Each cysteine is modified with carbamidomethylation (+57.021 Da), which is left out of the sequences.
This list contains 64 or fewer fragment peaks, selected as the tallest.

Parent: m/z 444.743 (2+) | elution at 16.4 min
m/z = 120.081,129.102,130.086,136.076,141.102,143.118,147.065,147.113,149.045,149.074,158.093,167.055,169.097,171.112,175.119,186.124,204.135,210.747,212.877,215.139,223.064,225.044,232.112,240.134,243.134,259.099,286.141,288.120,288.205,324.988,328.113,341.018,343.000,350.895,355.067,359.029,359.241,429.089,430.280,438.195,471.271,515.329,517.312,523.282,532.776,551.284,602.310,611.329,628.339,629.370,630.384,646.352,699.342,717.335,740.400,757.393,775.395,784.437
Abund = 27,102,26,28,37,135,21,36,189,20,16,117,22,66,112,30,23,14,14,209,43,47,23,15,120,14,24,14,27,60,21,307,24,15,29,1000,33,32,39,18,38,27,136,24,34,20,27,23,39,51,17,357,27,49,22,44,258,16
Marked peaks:
158.093: y1-NH3
175.119: y1
215.139: a2
243.134: b2
288.120: int ESA
288.205: y2
359.241: y3
430.280: y4
517.312: y5
628.339: y6-H2O
646.352: y6
757.393: y7-H2O
775.395: y7
Top hit: IEESAALR
Match confidence: near certain
PTMs: none
Formula: C37H65N11O14
Monoisotopic mass: 887.4712 Da
Backbone bonds with an ion: 7 of 7
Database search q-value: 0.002
Observed mass: 887.471 Da

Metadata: The protein sample was treated with trypsin for digestion. The mass spectrometer used for acquisition was Q Exactive HF.